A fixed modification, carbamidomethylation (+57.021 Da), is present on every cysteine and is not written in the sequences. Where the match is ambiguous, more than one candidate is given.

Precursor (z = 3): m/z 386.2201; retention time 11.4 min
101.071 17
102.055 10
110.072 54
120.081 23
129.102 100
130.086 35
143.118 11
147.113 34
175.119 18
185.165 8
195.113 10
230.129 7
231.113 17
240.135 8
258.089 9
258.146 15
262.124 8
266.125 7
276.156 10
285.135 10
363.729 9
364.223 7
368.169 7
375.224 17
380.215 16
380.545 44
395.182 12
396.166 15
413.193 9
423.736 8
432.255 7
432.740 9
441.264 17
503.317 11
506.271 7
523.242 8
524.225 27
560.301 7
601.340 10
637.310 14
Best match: QFHQIKVEK (very strong)
Modifications: none
Formula: C53H85N15O14
Calculated monoisotopic mass: 1155.6400 Da
Precursor mass error: -1.4 ppm
Matched intensity: 80%
Protein's organism: Homo sapiens
Observed mass: 1155.638 Da
Order not fixed by the main ion series: Q1-F2, Q4-I5
Fragment assignments: {"147.113": "y1", "276.156": "y2", "375.224": "y3", "503.317": "y4", "441.264": "y7^2", "413.193": "b3", "129.102": "y1-H2O", "130.086": "y1-NH3", "258.146": "y2-H2O", "363.729": "y6-H2O^2", "364.223": "y6-NH3^2", "395.182": "b3-H2O", "396.166": "b3-NH3", "523.242": "b4-H2O", "524.225": "b4-NH3", "262.124": "b4-H2O^2", "637.310": "b5-NH3", "432.740": "b7-NH3^2", "101.071": "a1", "380.215": "parent-H2O^3", "380.545": "parent-NH3^3", "266.125": "internal HQ", "285.135": "internal FH", "102.055": "immonium E", "110.072": "immonium H", "120.081": "immonium F"}

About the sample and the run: Species: Homo sapiens. The protein sample was treated with trypsin for digestion. Fragmentation used: HCD.